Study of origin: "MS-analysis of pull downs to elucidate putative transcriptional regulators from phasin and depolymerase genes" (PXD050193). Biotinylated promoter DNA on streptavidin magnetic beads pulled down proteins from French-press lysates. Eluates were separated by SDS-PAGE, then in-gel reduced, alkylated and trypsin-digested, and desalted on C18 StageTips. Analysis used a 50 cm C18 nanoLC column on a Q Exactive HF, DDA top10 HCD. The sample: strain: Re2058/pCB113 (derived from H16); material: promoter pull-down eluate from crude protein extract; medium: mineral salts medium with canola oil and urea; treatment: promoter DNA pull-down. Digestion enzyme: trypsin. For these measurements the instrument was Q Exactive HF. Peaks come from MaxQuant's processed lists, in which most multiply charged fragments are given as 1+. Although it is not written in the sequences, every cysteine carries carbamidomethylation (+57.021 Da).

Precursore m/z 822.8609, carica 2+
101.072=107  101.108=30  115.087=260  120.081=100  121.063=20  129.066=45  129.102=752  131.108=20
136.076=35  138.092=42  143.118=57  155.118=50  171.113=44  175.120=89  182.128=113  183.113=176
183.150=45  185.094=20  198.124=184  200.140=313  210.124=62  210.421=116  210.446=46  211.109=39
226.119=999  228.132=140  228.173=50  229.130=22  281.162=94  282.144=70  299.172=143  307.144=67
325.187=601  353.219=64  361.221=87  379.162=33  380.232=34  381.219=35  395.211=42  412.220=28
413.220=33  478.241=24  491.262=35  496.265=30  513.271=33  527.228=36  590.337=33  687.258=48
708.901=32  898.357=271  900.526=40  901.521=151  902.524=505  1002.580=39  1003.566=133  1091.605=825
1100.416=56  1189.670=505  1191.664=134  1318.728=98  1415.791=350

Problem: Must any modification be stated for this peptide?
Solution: None.

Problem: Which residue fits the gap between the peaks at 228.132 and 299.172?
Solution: A residue mass of 71.037, that of alanine (A), matches the observed gap of 71.040.

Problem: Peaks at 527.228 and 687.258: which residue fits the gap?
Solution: Observed difference: 160.030. Matching residue: cysteine (C) with carbamidomethylation. Residue mass: 160.031.

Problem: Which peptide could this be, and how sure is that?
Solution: QVAVFSDPNCGYCK 99%

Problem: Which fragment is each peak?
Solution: a1+ at 101.072; K immonium at 101.108; F immonium at 120.081; y1-H2O+ at 129.102; Y immonium at 136.076; a2+ at 200.140; b2-H2O+ at 210.124; b2-NH3+ at 211.109; b2+ at 228.132; b3-H2O+ at 281.162; b3-NH3+ at 282.144; b3+ at 299.172; y2+ at 307.144; b4-H2O+ at 380.232; b4-NH3+ at 381.219; y4+ at 527.228; y5+ at 687.258; y7+ at 898.357; y9+ at 1100.416

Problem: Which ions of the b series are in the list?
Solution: b2 and b3.

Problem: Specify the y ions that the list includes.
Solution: y2, y4, y5, y7 and y9.

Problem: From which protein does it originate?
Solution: Thiol:disulfide interchange protein (H16_A3331, Q0K6H1), residues 132 to 145.

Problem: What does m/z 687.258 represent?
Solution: m/z 687.258 = y5+; the last 5 residues (CGYCK), charge 1+.